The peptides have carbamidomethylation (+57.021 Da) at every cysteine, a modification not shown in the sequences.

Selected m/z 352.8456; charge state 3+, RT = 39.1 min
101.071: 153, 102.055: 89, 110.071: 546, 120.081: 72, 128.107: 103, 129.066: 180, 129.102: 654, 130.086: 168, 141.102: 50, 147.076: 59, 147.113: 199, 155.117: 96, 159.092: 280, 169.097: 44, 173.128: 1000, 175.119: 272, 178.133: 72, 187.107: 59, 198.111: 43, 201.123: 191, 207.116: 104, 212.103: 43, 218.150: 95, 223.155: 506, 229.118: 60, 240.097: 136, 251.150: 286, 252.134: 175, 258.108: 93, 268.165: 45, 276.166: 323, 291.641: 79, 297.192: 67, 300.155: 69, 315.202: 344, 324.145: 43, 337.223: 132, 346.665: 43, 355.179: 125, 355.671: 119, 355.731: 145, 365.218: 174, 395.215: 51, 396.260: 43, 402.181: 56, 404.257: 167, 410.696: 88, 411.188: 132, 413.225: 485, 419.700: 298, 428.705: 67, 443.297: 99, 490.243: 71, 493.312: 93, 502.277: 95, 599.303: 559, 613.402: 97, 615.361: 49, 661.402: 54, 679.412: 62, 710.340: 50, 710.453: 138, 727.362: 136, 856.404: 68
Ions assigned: [(175.12, "y1"), (276.17, "y2"), (413.23, "y3"), (207.12, "y3^2"), (599.30, "y4"), (300.16, "y4^2"), (727.36, "y5"), (856.40, "y6"), (428.71, "y6^2"), (201.12, "b2"), (395.22, "y3-H2O"), (198.11, "y3-H2O^2"), (291.64, "y4-NH3^2"), (710.34, "y5-NH3"), (355.18, "y5-H2O^2"), (355.67, "y5-NH3^2"), (419.70, "y6-H2O^2"), (173.13, "a2"), (229.12, "internal VE"), (240.10, "internal EQ-H2O"), (258.11, "internal EQ"), (324.15, "internal WH"), (101.07, "imm(Q)"), (102.06, "imm(E)"), (110.07, "imm(H)"), (159.09, "imm(W)")]
Possible sequences: {"TVEQWHTR": 0.99}
Molecular formula: C46H69N15O14
Bond coverage: 6 of 7
Precursor neutral mass: 1055.515 Da

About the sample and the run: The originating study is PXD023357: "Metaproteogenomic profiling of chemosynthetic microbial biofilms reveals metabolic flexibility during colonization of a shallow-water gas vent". Sample details: organism: microbial mat metagenome (Epsilon- and Gammaproteobacteria); material: filamentous microbial biofilm; setting: shallow-water marine gas vent, about 3 m depth; extract: total protein, Laemmli buffer and urea, in-gel trypsin digest; method: label-free nanoLC-MS/MS, C18, Q Exactive HF, data-dependent acquisition. The sample was digested using trypsin.